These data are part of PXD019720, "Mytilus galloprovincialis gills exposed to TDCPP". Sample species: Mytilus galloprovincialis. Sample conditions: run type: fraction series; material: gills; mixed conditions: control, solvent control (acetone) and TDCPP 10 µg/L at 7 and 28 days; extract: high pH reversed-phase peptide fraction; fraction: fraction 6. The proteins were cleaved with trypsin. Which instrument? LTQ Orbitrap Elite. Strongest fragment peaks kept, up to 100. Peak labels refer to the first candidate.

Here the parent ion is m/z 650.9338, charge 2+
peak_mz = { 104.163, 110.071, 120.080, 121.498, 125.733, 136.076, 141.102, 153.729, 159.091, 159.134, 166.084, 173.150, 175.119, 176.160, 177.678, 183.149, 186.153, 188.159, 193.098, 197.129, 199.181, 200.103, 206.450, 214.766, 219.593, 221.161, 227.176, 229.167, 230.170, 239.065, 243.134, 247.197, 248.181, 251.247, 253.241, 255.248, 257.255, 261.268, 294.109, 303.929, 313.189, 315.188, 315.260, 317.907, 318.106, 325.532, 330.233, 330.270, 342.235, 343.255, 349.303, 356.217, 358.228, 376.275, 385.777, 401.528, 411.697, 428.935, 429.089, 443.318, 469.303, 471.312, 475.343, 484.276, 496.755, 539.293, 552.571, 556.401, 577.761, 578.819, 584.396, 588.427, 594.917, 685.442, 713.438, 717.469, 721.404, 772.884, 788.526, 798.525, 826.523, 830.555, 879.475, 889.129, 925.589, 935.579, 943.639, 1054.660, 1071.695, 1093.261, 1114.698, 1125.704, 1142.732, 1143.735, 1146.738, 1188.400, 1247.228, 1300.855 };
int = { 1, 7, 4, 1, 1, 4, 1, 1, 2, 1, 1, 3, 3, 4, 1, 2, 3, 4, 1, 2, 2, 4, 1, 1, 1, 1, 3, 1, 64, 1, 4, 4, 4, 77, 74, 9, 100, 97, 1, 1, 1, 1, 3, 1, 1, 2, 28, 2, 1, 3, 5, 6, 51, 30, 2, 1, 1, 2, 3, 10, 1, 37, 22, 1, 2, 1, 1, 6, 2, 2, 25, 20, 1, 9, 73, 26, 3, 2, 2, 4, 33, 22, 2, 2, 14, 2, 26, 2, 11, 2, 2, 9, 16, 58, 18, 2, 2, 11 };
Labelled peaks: 230.170 -> tag ion, 330.233 -> a1, 356.217 -> int. LLE, 358.228 -> b1, 376.275 -> y1, 443.318 -> a2, 469.303 -> int. LLEI, 471.312 -> b2, 475.343 -> y2, 556.401 -> a3, 584.396 -> b3, 588.427 -> y3, 685.442 -> a4, 713.438 -> b4, 717.469 -> y4, 798.525 -> a5, 826.523 -> b5, 830.555 -> y5, 925.589 -> b6, 943.639 -> y6, 1300.855 -> prec
Putative peptide: [TMT6plex]-QLLEIVK[TMT6plex], 0.98
Modifications: a TMT 6/10/11-plex tag on the N-terminus and a TMT 6/10/11-plex tag on K7; Share of listed intensity explained: 46%; Bond coverage: 6 of 6; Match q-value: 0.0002; Neutral mass: 1299.853 Da